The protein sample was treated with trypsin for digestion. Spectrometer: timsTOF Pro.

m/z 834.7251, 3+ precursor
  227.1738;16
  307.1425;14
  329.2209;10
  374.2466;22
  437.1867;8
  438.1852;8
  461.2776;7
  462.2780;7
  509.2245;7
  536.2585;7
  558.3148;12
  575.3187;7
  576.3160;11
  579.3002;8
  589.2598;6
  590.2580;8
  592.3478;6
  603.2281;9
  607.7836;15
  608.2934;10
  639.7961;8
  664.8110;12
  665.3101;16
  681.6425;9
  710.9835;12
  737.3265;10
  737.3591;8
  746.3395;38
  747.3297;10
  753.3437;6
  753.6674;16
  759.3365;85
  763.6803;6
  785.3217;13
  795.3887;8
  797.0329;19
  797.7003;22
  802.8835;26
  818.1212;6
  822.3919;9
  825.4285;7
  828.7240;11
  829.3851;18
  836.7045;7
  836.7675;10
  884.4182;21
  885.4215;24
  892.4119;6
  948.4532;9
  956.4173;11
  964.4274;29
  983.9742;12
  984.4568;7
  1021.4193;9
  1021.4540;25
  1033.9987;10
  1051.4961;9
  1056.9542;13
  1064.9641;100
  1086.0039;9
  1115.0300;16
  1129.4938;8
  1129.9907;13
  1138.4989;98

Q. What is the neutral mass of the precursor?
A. That works out to 2501.153 Da: (m/z − 1.00728) × 3.

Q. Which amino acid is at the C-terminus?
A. Lysine, i.e. K.

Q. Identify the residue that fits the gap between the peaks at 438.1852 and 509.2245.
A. A difference of 71.0393 is observed; it matches alanine (A), residue mass 71.0371.

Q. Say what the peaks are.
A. y2 = 307.1425; y3 = 438.1852; y4 = 509.2245; y5 = 608.2934; y7 = 822.3919; y11++ = 607.7836; y12++ = 664.8110; y13++ = 746.3395; y14++ = 802.8835; y15++ = 884.4182; y16++ = 964.4274; y17++ = 1021.4540; y18++ = 1064.9641; y19++ = 1138.4989; y19+++ = 759.3365; y20+++ = 797.0329; b2 = 227.1738; b3 = 374.2466; b4 = 461.2776; b5 = 575.3187; y13-H2O++ = 737.3265; y19-H2O++ = 1129.4938; y19-NH3++ = 1129.9907; precursor-H2O+++ = 828.7240; C[+57.0215]YL internal = 437.1867; y12++ M+1 = 665.3101

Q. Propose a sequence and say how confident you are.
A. LIFSNC[+57.0215]YLYNGPHTDVVAMC[+57.0215]K
Confidence in the match: secure, 99%